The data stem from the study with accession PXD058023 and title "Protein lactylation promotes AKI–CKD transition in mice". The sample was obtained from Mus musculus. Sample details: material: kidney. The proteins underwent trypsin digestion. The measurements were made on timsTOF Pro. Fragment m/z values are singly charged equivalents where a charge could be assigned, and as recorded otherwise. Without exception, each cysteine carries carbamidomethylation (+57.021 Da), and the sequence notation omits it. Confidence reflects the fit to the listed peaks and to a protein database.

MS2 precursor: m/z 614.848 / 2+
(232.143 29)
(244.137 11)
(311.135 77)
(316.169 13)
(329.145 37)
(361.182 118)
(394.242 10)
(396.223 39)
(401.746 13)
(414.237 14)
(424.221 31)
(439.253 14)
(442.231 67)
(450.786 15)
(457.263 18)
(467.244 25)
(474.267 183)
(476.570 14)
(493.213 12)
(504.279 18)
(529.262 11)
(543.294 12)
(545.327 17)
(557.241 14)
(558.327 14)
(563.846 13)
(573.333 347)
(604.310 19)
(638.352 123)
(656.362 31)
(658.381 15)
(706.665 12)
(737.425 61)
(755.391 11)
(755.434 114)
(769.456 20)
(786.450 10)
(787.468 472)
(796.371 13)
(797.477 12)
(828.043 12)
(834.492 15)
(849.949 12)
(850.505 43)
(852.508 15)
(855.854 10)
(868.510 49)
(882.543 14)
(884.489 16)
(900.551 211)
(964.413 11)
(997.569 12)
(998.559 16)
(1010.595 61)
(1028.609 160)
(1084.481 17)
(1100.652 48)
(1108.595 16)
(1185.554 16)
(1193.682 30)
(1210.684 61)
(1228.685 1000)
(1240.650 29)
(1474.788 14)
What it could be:
  EAQIK(+86.04)VLEGR (confidence 0.90)
PTMs: hydroxyisobutyrylation on K5
Formula: C53H93N15O18
Intensity explained: 83%
Bonds covered: 7 of 9
Source protein: Kinesin-like protein KIF21A (Kif21a, Q9QXL2)
Location: 1061-1070
Taxon: Mus musculus
Measured neutral mass: 1227.681 Da
Order not fixed by the main ion series: E1-A2, G9-R10
Interpreted peaks:
| m/z | ion |
|---|---|
| 232.143 | y2 +GR |
| 361.182 | y3 +E |
| 474.267 | y4 +L |
| 573.333 | y5 +V |
| 787.468 | y6 +K(+86.04) |
| 394.242 | y6++ |
| 900.551 | y7 +I |
| 450.786 | y7++ |
| 1028.609 | y8 +Q |
| 329.145 | b3 +EAQ |
| 442.231 | b4 +I |
| 656.362 | b5 +K(+86.04) |
| 755.434 | b6 +V |
| 868.510 | b7 +L |
| 997.569 | b8 +E |
| 769.456 | y6-H2O |
| 882.543 | y7-H2O |
| 1010.595 | y8-H2O |
| 311.135 | b3-H2O |
| 424.221 | b4-H2O |
| 638.352 | b5-H2O |
| 737.425 | b6-H2O |
| 850.505 | b7-H2O |
| 414.237 | a4 |
| 1228.685 | precursor |